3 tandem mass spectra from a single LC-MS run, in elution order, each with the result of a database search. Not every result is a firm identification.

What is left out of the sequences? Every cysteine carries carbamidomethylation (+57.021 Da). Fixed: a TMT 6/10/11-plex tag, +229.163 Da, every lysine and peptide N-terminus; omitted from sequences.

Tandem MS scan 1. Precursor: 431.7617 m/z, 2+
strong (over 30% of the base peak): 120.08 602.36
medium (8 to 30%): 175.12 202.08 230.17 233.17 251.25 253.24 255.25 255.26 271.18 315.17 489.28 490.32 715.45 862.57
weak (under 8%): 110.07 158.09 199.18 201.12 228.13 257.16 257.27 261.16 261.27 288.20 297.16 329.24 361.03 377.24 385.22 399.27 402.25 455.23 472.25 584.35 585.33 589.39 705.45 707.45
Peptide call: not identified

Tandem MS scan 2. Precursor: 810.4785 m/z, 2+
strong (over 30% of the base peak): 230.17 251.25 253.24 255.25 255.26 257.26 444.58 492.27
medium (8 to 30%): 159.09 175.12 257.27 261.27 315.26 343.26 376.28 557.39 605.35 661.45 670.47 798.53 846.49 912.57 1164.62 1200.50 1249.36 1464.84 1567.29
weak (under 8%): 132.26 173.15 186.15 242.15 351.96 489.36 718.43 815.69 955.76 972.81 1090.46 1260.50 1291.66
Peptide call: LLTLQNWFISR - 90%
Backbone bonds with an ion: 7 of 10
Fragment annotation: 159.09 [imm W], 175.12 [y1], 230.17 [intact tag], 315.26 [a1], 343.26 [b1], 557.39 [b3], 670.47 [b4], 798.53 [b5], 912.57 [b6], 1164.62 [y9]

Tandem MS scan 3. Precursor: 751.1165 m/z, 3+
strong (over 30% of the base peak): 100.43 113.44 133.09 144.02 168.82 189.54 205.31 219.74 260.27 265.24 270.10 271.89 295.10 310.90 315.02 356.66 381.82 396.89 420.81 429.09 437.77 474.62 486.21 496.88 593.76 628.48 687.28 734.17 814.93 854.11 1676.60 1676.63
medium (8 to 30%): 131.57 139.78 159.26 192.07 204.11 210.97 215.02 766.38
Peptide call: unknown

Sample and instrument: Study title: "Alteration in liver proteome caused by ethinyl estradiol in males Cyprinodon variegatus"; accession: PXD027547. Derived from Cyprinodon variegatus. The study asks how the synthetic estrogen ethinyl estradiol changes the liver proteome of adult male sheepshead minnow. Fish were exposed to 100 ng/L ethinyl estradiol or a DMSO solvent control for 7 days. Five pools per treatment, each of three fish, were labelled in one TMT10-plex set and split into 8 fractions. Conditions of this sample: run type: fraction series; material: liver; sex: male; TMT mix: 5 ethinyl estradiol 100 ng/L pools and 5 solvent control (DMSO) pools; time: 7 days exposure. Digestion: trypsin. Instrument: LTQ Orbitrap Elite.